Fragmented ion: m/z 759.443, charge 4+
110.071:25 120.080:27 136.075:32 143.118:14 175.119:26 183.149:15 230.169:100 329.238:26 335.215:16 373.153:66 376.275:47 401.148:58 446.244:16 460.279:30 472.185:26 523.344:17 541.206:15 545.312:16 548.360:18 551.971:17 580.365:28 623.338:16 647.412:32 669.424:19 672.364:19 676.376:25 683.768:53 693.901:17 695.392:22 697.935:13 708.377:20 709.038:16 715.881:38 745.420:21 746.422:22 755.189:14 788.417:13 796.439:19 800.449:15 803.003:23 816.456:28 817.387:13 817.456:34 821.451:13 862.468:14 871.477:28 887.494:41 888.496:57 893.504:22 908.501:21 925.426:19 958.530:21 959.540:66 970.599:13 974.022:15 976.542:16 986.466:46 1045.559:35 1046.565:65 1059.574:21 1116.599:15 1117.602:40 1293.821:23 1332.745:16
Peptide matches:
1. (tmt)-SEVYYDK(tmt)SPLTPILLGNPGRK(tmt) | 0.99
Modified residues: a TMT 6/10/11-plex tag on the N-terminus, a TMT 6/10/11-plex tag on K7 and a TMT 6/10/11-plex tag on K21; Molecular formula: C131[13C]12H231N30[15N]3O38; Monoisotopic mass: 3033.7471 Da; Explained intensity: 34%; Backbone bonds with an ion: 11 of 20; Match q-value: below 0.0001; Source protein: 11-beta-hydroxysteroid dehydrogenase 1 (Hsd11b1, P50172); Position in protein: 254-274; Stretches of unproven order: S1-E2, Y5-D6, P9-L10, P12-I13, L15-R20
Explained peaks:
110.071 25 none
120.080 27 none
136.075 32 Imm-Y
143.118 14 none
175.119 26 none
183.149 15 none
230.169 100 intact tag
329.238 26 none
335.215 16 y4-NH3^2
373.153 66 none
376.275 47 y1
401.148 58 none
446.244 16 b2
460.279 30 none
472.185 26 none
523.344 17 none
541.206 15 none
545.312 16 b3
548.360 18 none
551.971 17 none
580.365 28 none
623.338 16 none
647.412 32 y10^2
669.424 19 y4-NH3
672.364 19 b7^2
676.376 25 none
683.768 53 y15^3
693.901 17 none
695.392 22 none
697.935 13 y11^2
708.377 20 b4
709.038 16 none
715.881 38 b8^2
745.420 21 none
746.422 22 none
755.189 14 precursor-NH3^4
788.417 13 none
796.439 19 none
800.449 15 none
803.003 23 y13^2
816.456 28 none
817.387 13 none
817.456 34 none
821.451 13 none
862.468 14 b11-H2O^2
871.477 28 b11^2
887.494 41 none
888.496 57 none
893.504 22 none
908.501 21 none
925.426 19 none
958.530 21 none
959.540 66 none
970.599 13 y7
974.022 15 none
976.542 16 b13^2
986.466 46 b6
1045.559 35 none
1046.565 65 none
1059.574 21 none
1116.599 15 none
1117.602 40 none
1293.821 23 y10
1332.745 16 none

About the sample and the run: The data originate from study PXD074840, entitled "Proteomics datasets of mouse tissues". The sample is from Mus musculus. Conditions of this sample: strain: C57BL/6N; sex: male and female mixed in TMT set. Digestion enzyme: trypsin. Acquisition: HCD on Orbitrap Exploris 240.